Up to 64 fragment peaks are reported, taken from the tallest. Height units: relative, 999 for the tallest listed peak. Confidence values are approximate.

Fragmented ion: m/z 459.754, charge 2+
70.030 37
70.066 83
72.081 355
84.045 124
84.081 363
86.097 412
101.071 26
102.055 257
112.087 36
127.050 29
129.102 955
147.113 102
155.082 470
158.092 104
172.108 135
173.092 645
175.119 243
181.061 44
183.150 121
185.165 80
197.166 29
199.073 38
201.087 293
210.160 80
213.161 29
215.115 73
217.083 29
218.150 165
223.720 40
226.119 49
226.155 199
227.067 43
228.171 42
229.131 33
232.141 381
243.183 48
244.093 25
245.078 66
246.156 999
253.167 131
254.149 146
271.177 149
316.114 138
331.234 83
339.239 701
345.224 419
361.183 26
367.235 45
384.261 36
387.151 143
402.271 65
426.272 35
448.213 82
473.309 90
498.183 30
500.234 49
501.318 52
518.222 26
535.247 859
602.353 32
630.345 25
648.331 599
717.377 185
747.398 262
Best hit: (+43.01)-KVISSDAR
Estimated confidence: high, 85%
Mods: carbamylation on the N-terminus | Formula: C37H67N13O14 | Share of listed intensity explained: 44% | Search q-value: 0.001 | Taxon: Saccharomyces cerevisiae | Precursor neutral mass: 917.493 Da | Order taken from the database: none
Matched peaks: imm V (72.081), imm K-17 (84.081), imm L/I (86.097), imm R-17 (112.087), y1-17 (158.092), b1 (172.108), y1 (175.119), internal VI-28 (185.165), internal VI (213.161), y2-17 (229.131), a2 (243.183), y2 (246.156), b2-18 (253.167), b2-17 (254.149), b2 (271.177), y3 (361.183), b3-17 (367.235), b3 (384.261), y4 (448.213), y5-17 (518.222), y5 (535.247), y6 (648.331), y7 (747.398)

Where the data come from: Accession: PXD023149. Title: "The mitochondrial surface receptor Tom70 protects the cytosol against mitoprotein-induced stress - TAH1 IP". Sampled organism(s): Saccharomyces cerevisiae. Sample details: material: cell lysate; extract: GFP-Trap immunoprecipitate. The protein sample was treated with trypsin for digestion. Instrument: Q Exactive HF. Fragment m/z values are singly charged equivalents where a charge could be assigned, and as recorded otherwise.